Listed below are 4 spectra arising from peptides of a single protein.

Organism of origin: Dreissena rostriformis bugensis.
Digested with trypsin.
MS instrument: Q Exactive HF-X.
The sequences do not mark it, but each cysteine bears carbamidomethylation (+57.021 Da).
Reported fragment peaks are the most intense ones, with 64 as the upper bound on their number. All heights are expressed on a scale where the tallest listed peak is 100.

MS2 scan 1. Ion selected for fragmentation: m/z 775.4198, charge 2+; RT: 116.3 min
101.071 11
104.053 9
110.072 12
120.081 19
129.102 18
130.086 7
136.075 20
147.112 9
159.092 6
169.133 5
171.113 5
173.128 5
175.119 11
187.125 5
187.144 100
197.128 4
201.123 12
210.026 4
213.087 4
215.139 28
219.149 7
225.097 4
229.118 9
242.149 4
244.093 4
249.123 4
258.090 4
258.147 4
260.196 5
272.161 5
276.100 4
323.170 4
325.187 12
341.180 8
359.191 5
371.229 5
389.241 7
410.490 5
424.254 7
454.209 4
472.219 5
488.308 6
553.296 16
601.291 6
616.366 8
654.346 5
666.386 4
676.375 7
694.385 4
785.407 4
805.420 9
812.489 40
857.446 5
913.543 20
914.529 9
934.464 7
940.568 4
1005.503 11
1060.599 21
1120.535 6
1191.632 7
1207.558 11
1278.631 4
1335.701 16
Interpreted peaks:
147.11,y1
260.20,y2
389.24,y3
488.31,y4
616.37,y5
812.49,y7
913.54,y8
1060.60,y9
1191.63,y10
1335.70,y12
215.14,b2
272.16,b3
359.19,b4
934.46,b9
129.10,y1-H2O
130.09,y1-NH3
371.23,y3-H2O
197.13,b2-H2O
341.18,b4-H2O
472.22,b5-H2O
187.14,a2
171.11,int(IG)
201.12,int(VE-CO)
229.12,int(VE)
249.12,int(FT)
258.09,int(GSM-H2O)
258.15,int(IGS)
276.10,int(GSM)
325.19,int(PVQ)
424.25,int(PVQV)
553.30,int(PVQVE)
666.39,int(PVQVEI)
101.07,imm Q
104.05,imm M
120.08,imm F
Rank 1: TIGSMFTPVQVEIK [0.99]

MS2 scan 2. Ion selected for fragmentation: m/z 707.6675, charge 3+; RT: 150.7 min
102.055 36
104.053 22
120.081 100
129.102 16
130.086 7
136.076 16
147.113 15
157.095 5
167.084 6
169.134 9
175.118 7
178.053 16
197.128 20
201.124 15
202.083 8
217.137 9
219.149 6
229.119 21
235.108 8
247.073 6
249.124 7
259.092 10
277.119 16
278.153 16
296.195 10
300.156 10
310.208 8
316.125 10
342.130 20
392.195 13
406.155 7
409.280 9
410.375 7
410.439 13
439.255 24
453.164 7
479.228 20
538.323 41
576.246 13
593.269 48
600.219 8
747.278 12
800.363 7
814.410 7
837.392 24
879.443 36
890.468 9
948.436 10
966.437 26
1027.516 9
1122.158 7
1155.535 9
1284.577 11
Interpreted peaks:
147.11,y1
278.15,y2
392.20,y3
479.23,y4
593.27,y5
837.39,y7
966.44,y8
197.13,b2
296.20,b3
409.28,b4
538.32,b5
879.44,b8
129.10,y1-H2O
130.09,y1-NH3
576.25,y5-NH3
169.13,a2
202.08,int(NS)
249.12,int(FE-CO)
259.09,int(EE)
277.12,int(FE)
316.13,int(NSN)
342.13,int(PED)
439.26,int(PVIE)
747.28,int(PEDFEE)
102.06,imm E
104.05,imm M
120.08,imm F
Rank 1: VPVIEPEDFEEMLNSNMK [0.99]

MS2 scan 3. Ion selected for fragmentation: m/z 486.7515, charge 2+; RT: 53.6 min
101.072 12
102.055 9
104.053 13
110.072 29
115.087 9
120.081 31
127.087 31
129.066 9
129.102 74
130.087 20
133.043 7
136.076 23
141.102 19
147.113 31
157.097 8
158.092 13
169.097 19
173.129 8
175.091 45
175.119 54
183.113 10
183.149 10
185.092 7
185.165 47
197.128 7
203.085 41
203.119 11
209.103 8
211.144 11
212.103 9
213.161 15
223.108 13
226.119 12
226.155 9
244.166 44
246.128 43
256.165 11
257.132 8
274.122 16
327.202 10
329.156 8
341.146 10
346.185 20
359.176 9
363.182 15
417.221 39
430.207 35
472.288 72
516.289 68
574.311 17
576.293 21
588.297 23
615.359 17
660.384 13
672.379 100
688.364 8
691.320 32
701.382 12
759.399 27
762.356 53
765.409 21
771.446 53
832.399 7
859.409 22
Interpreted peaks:
175.12,y1
363.18,y3
576.29,y5
691.32,y6
762.36,y7
859.41,y8
430.21,y8^2
211.14,b2
158.09,y1-NH3
183.15,a2
104.05,imm M
Rank 1: IPADNVMGR [0.99]
Probable second peptide in the scan: AMVGVVAGGGR, 2+, precursor 487.27. Ions: b2 203.09, y4 346.19, b4 359.18, y5 417.22, y6 516.29, y7 615.36, y8 672.38, y9 771.45

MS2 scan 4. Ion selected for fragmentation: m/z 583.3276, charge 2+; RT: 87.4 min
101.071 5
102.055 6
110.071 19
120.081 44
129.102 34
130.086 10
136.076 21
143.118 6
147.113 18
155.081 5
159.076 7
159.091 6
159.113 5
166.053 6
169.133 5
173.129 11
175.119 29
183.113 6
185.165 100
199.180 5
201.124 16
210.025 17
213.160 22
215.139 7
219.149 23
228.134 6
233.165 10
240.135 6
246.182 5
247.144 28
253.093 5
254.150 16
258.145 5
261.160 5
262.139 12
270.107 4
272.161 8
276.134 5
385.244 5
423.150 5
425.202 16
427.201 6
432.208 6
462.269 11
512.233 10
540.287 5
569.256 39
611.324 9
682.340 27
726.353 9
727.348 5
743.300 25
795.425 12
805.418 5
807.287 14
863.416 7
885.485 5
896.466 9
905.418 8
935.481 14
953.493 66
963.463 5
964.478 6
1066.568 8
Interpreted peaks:
147.11,y1
262.14,y2
425.20,y3
512.23,y4
569.26,y5
682.34,y6
795.43,y7
896.47,y8
953.49,y9
1066.57,y10
213.16,b2
129.10,y1-H2O
130.09,y1-NH3
935.48,y9-H2O
185.17,a2
159.08,int(GT)
215.14,int(TL)
240.14,int(LGS-H2O)
254.15,int(IGT-H2O)
258.15,int(LGS)
272.16,int(IGT)
385.24,int(IGTL)
423.15,int(GSYD)
136.08,imm Y
Rank 1: VIGTLLGSYDK [0.99]

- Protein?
  Eukaryotic translation initiation factor 3 subunit F (DPMN_113388, A0A9D4KHF3, Dreissena polymorpha).

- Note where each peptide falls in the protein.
  VIGTLLGSYDK (31-41), TIGSMFTPVQVEIK (142-155), IPADNVMGR (213-221), VPVIEPEDFEEMLNSNMK (230-247).

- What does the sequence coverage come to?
  52 out of 273 residues (19%).